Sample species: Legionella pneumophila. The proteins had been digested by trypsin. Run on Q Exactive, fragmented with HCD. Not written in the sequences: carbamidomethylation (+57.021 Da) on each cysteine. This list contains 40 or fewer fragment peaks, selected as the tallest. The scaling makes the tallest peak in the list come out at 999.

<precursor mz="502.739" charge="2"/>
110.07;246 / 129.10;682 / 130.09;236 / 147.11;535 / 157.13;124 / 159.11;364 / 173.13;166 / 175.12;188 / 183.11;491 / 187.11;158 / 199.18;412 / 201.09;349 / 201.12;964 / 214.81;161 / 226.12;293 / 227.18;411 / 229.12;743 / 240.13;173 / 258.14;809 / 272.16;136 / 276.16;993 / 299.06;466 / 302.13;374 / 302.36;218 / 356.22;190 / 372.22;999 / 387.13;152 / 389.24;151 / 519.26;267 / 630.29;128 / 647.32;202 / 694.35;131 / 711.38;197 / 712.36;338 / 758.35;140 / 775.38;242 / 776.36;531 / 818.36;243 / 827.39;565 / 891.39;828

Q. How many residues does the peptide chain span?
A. 8 amino acid residues.

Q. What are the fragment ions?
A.
y1 +K 147.11
y3 +PQ 372.22
y4 +M[Oxidation] 519.26
y5 +Q 647.32
y6 +E 776.36
y7 +D 891.39
b2 +LD 229.12
y1-H2O 129.10
y1-NH3 130.09
y2-NH3 258.14
y5-NH3 630.29
y6-CH4SO 712.36
y6-H2O 758.35
y7-CH4SO 827.39
a2 201.12
internal PQ 226.12

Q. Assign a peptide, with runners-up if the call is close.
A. LDEQM[Oxidation]PQK
Est. probability: 0.99
Other candidates: nothing close

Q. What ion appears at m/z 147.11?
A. The m/z 147.11 peak is y1, meaning the last residue (K), charge 1+.

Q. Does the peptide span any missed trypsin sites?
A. Missed sites: 0.

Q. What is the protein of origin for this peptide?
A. Ubiquinone biosynthesis accessory factor UbiJ (ubiJ, A0AAN5PFX0), residues 22 to 29.